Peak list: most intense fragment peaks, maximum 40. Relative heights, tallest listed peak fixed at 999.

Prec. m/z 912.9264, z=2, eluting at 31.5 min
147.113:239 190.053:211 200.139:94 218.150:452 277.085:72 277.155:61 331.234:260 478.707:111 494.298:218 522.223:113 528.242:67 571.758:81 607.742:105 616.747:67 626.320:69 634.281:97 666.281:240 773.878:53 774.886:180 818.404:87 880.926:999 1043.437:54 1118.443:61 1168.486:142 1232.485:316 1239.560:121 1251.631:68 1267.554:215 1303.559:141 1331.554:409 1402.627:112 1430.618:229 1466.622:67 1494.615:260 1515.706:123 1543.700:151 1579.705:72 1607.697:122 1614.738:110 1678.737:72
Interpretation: [Acetyl]-M[Oxidation]SPAEGSRDENVYLAK
Match probability: 0.99
Modifications: acetylation on the N-terminus and oxidation on M1; Elemental formula: C76H121N21O29S; Monoisotopic mass: 1823.8360 Da; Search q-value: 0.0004
Marked peaks: {"880.926": "parent-CH4SO++", "218.150": "y2", "1331.554": "b12", "1232.485": "b11", "331.234": "y3", "1494.615": "b13", "666.281": "b12++", "147.113": "y1", "1430.618": "b13-CH4SO", "494.298": "y4", "1267.554": "b12-CH4SO", "190.053": "b1", "774.886": "y14++", "1543.700": "b14-CH4SO", "1168.486": "b11-CH4SO", "1303.559": "a12", "1607.697": "b14", "1614.738": "b15-CH4SO", "607.742": "b11-H2O++", "200.139": "y2-H2O", "818.404": "y15++", "1579.705": "a14", "1678.737": "b15", "277.085": "b2", "626.320": "y11++", "1251.631": "y11", "616.747": "b11++", "1466.622": "a13", "1118.443": "b10", "277.155": "YL internal"}

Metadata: Peptides were produced with trypsin as the protease. Fragment spectra were generated by HCD and measured on Orbitrap Fusion.